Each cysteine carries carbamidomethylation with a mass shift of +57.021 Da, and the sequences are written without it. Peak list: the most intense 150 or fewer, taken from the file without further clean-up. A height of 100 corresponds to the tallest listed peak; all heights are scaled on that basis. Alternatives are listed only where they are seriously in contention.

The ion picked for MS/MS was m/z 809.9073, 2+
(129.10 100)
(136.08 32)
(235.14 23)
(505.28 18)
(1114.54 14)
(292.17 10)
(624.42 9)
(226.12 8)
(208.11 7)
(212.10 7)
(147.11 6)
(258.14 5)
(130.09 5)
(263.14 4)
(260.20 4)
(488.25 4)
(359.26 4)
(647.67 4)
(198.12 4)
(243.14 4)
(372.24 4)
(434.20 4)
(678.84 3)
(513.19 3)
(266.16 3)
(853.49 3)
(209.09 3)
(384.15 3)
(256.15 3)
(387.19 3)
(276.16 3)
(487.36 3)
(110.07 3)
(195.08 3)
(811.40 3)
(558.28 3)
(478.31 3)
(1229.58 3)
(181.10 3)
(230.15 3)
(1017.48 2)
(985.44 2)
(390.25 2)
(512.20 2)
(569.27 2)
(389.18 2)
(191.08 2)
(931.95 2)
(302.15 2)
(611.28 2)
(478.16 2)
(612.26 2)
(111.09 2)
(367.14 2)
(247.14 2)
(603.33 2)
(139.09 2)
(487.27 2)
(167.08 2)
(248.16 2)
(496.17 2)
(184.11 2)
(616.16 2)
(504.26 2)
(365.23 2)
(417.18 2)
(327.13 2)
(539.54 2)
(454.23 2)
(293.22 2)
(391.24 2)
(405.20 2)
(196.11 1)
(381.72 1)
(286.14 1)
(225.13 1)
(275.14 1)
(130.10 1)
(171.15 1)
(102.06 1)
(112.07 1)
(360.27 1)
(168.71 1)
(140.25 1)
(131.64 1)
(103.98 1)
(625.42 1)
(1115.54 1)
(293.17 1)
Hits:
- VYKNPNNGEVVET[Formyl]K, probability 0.90
Molecular formula: C70H111N19O25 | Theoretical neutral mass: 1617.7999 Da | Precursor mass error: +0.1 ppm | Bonds covered: 9 of 13 | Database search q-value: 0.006 | Source protein: MvaT DNA-binding domain-containing protein (PA2667, Q9I0H1) | Location: 79-92 | Taxon: Pseudomonas aeruginosa | Precursor neutral mass: 1617.800 Da
Ions assigned: y1 at 147.11, y2 at 276.16, y3 at 405.20, y4 at 504.26, y5 at 603.33, y9 at 1017.48, y10 at 1114.54, y12++ at 678.84, b2 at 263.14, b3 at 391.24, b4 at 505.28, b10++ at 558.28, y1-H2O at 129.10, y1-NH3 at 130.09, y2-H2O at 258.14, y3-H2O at 387.19, b4-H2O at 487.27, b4-NH3 at 488.25, a2 at 235.14, internal GEV at 286.14, E immonium at 102.06, Y immonium at 136.08, y10 M+1 at 1115.54

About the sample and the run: organism=Pseudomonas aeruginosa PAO1. Experimental condition: strain: MPAO1 mvaU-His; material: purified MvaU-His protein (gel band). Enzyme used for proteolysis: trypsin. What were the spectra measured on? Q Exactive.